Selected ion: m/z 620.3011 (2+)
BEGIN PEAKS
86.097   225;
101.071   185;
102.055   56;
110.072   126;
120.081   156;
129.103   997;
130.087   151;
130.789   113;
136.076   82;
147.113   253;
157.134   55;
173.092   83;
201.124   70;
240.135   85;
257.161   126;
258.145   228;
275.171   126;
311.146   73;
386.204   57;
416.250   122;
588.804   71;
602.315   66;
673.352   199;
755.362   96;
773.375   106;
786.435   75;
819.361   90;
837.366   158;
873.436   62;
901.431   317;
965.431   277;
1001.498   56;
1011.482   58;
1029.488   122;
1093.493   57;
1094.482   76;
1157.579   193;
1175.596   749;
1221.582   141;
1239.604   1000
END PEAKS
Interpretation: EAM[+15.9949]RWFQQK [0.90]
Chemical formula: C55H82N16O15S | Matched intensity: 62% | Bond coverage: 3 of 8 | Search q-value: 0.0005 | Protein match: Large ribosomal subunit protein uL5 (RPL11, P62913) | Protein positions: 161-169 | Species: Homo sapiens
Peaks accounted for:
101.071: immonium Q
102.055: a1+
120.081: immonium F
129.103: y1-H2O+
130.087: y1-NH3+
147.113: y1+
173.092: a2+
257.161: y2-H2O+
258.145: y2-NH3+
275.171: y2+
386.204: y3-NH3+
773.375: b6-CH4SO+
819.361: b6-H2O+
837.366: b6+
901.431: b7-CH4SO+
965.431: b7+
1029.488: b8-CH4SO+
1093.493: b8+
1239.604: precursor+

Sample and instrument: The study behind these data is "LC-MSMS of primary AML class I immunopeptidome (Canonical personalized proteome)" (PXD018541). Source species: Homo sapiens. Conditions of this sample: material: leukemic blasts; clinical group: acute myeloid leukemia; extract: MHC class I peptides. Sample preparation did not include digestion with a protease. Recorded on Q Exactive HF.